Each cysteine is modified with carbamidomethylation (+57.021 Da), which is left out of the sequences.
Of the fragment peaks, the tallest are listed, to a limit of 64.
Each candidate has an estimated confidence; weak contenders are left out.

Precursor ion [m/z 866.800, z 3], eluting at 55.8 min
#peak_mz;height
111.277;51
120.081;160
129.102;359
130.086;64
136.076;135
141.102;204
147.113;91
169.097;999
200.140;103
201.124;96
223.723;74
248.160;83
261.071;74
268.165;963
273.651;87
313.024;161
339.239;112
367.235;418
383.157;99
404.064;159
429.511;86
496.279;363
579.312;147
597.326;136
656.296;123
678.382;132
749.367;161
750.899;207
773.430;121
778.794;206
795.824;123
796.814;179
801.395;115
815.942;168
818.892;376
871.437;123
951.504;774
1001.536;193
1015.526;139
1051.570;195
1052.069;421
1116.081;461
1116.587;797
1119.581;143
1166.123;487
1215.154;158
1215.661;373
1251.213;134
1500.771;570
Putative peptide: PAVVETVTTAKPQQIQALMDEVTK via the M+1 peak
Estimated confidence: 0.90
PTMs: none
Calculated monoisotopic mass: 2596.3782 Da
Intensity explained: 69%
Source protein: Methionine--tRNA ligase, cytoplasmic (MARS1, P56192)
Protein positions: 828-851
Order not fixed by the main ion series: P1-A2, T8-K11, P12-V22
Matched peaks: 169.097 [b2]; 268.165 [b3]; 1116.587 [y20^2 iso1]; 951.504 [y17^2]; 1500.771 [y13]; 1116.081 [y20^2]; 1052.069 [y19^2 iso1]; 367.235 [b4]; 1215.661 [y22^2 iso1]; 496.279 [b5]; 129.102 [y1-H2O]; 750.899 [y13^2]; 141.102 [a2]; 1051.570 [y19^2]; 1215.154 [y22^2]; 579.312 [b6-H2O]; 597.326 [b6]; 678.382 [b7-H2O]; 773.430 [b15-H2O^2]; 339.239 [a4]; 200.140 [internal AK]; 201.124 [internal TV]; 147.113 [y1]; 248.160 [y2]; 130.086 [y1-NH3]

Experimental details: Sample organism: Homo sapiens. The protease here was trypsin. The spectra were recorded with HCD fragmentation.